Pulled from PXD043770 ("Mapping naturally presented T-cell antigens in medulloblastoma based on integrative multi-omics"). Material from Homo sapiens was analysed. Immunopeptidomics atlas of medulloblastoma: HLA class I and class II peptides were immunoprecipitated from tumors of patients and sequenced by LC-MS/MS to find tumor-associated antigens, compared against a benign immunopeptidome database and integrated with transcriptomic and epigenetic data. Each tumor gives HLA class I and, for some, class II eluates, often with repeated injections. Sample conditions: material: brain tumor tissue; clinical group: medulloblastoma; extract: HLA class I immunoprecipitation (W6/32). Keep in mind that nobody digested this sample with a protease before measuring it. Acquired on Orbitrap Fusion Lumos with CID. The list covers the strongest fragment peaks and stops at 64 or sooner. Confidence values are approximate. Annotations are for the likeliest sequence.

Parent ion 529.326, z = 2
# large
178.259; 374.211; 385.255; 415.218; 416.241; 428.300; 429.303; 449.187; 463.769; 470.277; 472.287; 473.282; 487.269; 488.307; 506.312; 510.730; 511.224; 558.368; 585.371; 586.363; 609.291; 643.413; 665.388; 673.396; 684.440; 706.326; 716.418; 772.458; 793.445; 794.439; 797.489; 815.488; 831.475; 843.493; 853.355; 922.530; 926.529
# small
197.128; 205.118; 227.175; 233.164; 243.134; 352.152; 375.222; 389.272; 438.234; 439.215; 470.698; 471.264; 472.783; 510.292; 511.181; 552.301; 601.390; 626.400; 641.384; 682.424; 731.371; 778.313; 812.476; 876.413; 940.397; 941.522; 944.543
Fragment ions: y3 (385.255), y4 (472.287), y5 (585.371), y6 (684.440), y7 (831.475), y7++ (416.241), y8++ (472.783), b2 (227.175), b3 (374.211), b4 (473.282), b5 (586.363), b6 (673.396), a5 (558.368)
Likeliest peptide: LLM[+15.9949]VLSPRL
Certainty: confident
PTMs: oxidation on M3 | Elemental formula: C48H88N12O12S | Monoisotopic mass: 1056.6365 Da | Intensity explained: 41% | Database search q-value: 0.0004 | Precursor neutral mass: 1056.637 Da | Stretches of unproven order: P7-L9
Probably co-isolated: ITAEILREL (2+), giving b4 (415.218), b6 (641.384), y5 (643.413), y6 (772.458), b7 (797.489), y7 (843.493), b8 (926.529), y8 (944.543)